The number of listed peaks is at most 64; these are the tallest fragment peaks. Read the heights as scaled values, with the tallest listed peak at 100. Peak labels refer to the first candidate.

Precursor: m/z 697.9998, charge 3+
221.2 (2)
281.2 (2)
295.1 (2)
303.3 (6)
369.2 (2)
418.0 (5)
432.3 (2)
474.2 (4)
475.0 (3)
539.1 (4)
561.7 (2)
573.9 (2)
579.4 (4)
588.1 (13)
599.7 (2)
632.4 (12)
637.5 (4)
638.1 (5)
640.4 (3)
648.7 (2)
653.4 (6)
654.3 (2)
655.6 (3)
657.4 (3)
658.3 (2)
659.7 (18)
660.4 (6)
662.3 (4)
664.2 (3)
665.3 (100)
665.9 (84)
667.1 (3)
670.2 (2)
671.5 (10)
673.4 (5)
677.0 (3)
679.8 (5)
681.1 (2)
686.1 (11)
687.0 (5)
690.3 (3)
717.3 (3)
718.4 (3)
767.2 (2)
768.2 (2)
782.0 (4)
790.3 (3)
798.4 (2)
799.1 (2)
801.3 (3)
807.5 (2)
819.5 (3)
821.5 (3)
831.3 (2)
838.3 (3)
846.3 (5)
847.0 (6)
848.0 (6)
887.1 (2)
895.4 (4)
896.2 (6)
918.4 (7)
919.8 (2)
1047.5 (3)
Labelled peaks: 303.3 -> y2, 474.2 -> b8-H3PO4++, 539.1 -> b9-H3PO4++, 588.1 -> b9++, 637.5 -> b10++, 665.3 -> p-H3PO4+++, 690.3 -> y5, 717.3 -> b12-H3PO4++, 782.0 -> b13-H3PO4++, 801.3 -> y6-H2O, 819.5 -> y6, 895.4 -> b14++, 918.4 -> y7, 1047.5 -> y8
Candidate peptides: {"NQRPLRS(+79.97)LEVEEEEQR": "99%"}
Precursor mass error: +1.4 ppm
Backbone bonds with an ion: 5 of 15
Taxon: Mus musculus
Measured neutral mass: 2090.978 Da
Stretches of unproven order: N1-L8, Q15-R16

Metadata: Species: Mus musculus. Sample details: material: secondary neurospheres (neural stem cells). Protein digestion was performed with trypsin. Instrument = LTQ Orbitrap. Fragment tolerance: 0.5 m/z.